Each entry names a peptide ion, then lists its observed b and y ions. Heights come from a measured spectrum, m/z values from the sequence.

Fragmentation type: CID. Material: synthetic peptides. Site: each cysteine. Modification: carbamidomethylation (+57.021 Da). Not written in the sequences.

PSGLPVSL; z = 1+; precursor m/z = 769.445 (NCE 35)
415.2551  1000 y4
551.3188  360 b6
638.3508  290 b7
355.1976  150 b4
452.2504  50 b5
242.1135  30 b3
528.3392  30 y5
585.3607  30 y6
219.1339  20 y2
672.3926  20 y7

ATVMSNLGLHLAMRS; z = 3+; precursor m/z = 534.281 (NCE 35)
665.3419  1000 y12++
714.8762  954 y13++
599.8217  701 y11++
556.3057  149 y10++
499.2842  103 y9++
748.3972  103 b14++
442.7422  92 y8++
403.2010  69 b4
173.0921  57 b2
490.2330  57 b5
512.7659  57 b10++
604.8264  57 b12++
272.1605  46 b3
393.1915  46 y3
464.2286  46 y4
357.6894  34 y6++
577.3126  34 y5
765.4000  34 y14++
414.2314  23 y7++
569.3079  23 b11++
604.2759  23 b6
717.3600  23 b7

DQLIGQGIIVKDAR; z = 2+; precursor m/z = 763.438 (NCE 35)
1056.6160  1000 y10
1280.7208  670 b12
705.9250  550 y13++
246.1561  420 y2
871.5359  400 y8
357.1768  360 b3
701.4304  270 y6
641.8957  240 y12++
1169.7001  230 y11
585.3537  190 y11++
244.0928  180 b2
588.3464  180 y5
999.5945  160 y9
489.2780  140 y4
528.8116  90 y10++
1037.5990  90 b10
1282.7842  80 y12
361.1830  70 y3
470.2609  70 b4
814.5145  70 y7
825.4465  70 b8
527.2824  40 b5
712.3624  40 b7
938.5306  40 b9
1165.6940  40 b11
655.3409  30 b6
640.8641  20 b12++
1351.7579  20 b13
407.7609  10 y7++
436.2716  10 y8++

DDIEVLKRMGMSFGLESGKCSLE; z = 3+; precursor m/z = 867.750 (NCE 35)
780.3557  1000 y7
1047.5216  914 b19++
958.9550  703 y17++
1015.4970  691 y18++
911.4473  605 b16++
1065.0312  605 y19++
846.9260  531 b15++
1227.5950  531 b22++
1171.0529  506 b21++
1079.5038  494 y10
813.4352  481 b7
1129.5525  432 y20++
909.3982  370 y8
572.2562  333 b5
894.9075  309 y16++
1022.4823  284 y9
473.1878  272 b4
693.3236  259 y6
761.8733  259 b13++
685.3403  247 b6
983.4741  185 b18++
688.3391  173 b12++
722.8260  173 y13++
954.9633  173 b17++
1127.5369  173 b20++
1226.5721  173 y11
344.1452  148 b3
816.8569  148 y15++
1100.5769  148 b9
790.3840  136 b14++
636.3021  123 y5
751.3367  123 y14++
969.5364  123 b8
1313.6042  123 y12
455.2028  111 y8++
485.2718  111 b8++
508.2072  111 y4
644.8231  99 b11++
1157.5983  86 b10
1288.6388  86 b11
550.7921  74 b9++
579.3028  74 b10++
1501.6661  74 y14
657.3057  62 y12++
1375.6708  62 b12
261.1445  49 y2
1186.0946  49 y21++
348.1765  37 y3
407.2213  37 b7++
1243.6080  37 y22++
390.6815  25 y7++
511.7448  25 y9++
540.2555  25 y10++
1444.6447  25 y13
1522.7393  25 b13

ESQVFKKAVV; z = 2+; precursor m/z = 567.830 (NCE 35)
509.2900  1000 b9++
691.4501  875 y6
503.3082  469 y9++
544.3817  297 y5
790.5186  188 y7
459.7558  172 b8++
918.5043  141 b8
416.2867  125 y4
444.2089  109 b4
847.4672  94 b7
217.0819  78 b2
345.1405  78 b3
591.2773  78 b5
719.3723  78 b6
395.7629  47 y7++
424.2372  47 b7++
346.2287  31 y6++
360.1898  16 b6++
1017.5728  16 b9